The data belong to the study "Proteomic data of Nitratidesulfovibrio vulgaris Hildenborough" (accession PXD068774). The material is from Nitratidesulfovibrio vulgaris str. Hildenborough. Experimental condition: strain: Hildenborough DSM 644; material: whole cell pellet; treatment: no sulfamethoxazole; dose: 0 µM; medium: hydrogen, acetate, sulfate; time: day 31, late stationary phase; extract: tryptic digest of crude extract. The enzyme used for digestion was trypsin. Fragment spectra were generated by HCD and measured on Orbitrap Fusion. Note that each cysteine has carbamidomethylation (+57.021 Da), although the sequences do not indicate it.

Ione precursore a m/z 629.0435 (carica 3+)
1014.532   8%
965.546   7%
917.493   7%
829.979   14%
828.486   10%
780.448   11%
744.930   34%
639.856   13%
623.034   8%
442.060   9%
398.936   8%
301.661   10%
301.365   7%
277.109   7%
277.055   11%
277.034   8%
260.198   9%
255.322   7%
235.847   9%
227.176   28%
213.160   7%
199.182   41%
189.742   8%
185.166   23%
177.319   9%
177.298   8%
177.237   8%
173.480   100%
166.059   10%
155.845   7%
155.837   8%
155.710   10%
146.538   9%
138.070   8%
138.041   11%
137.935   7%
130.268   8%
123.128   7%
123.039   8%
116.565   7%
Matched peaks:
| m/z | ion |
|---|---|
| 260.20 | y2 +IK |
| 828.49 | y8 |
| 965.55 | y9 +H |
| 639.86 | y12^2+ +EAL |
| 744.93 | y14^2+ +PL |
| 780.45 | y15^2+ +A |
| 829.98 | y16^2+ +V |
| 227.18 | b2 +LL |
| 199.18 | a2 |
Interpretation: LLVAPLEALHGTPVVDIK (prob. 90%)
Matched intensity: 32%; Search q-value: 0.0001; Species: Nitratidesulfovibrio vulgaris; Neutral mass: 1884.109 Da; Residues the ladder does not order: P5-L6, E7-L9, G11-D16, I17-K18